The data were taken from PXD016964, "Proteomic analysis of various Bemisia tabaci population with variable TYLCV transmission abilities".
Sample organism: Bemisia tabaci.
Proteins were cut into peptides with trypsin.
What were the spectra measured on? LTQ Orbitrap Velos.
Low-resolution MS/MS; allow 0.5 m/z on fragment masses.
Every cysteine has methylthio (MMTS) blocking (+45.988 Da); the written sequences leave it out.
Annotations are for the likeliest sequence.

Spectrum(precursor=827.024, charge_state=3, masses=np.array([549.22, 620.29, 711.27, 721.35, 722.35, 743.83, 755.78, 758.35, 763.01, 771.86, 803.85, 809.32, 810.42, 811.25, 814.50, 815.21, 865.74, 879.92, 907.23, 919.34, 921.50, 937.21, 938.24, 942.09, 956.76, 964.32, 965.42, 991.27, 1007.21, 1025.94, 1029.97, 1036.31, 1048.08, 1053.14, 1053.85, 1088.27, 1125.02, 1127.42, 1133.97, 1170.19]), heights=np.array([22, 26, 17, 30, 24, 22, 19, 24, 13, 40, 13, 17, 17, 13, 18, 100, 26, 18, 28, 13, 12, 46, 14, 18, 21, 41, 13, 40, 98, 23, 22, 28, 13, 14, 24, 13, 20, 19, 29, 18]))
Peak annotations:
- y4, 549.22
- y5 +A, 620.29
- y6 +T, 721.35
- y7 +W, 907.23
- y8 +G, 964.32
- y9 +Y, 1127.42
- y13++, 771.86
- y17++, 1025.94
- y19++ +ES, 1133.97
- b8, 937.21
- b9 +V, 1036.31
- b13++, 758.35
- b15++ +GW, 879.92
- b19++, 1088.27
- b8-H2O, 919.34
- b16-H2O++, 921.50
- b8 13C, 938.24
- y8 13C, 965.42
Peptide: LVESPCCIVTSQYGWTANMER [99%]
Modifications: only the fixed ones
Neutral mass: 2478.050 Da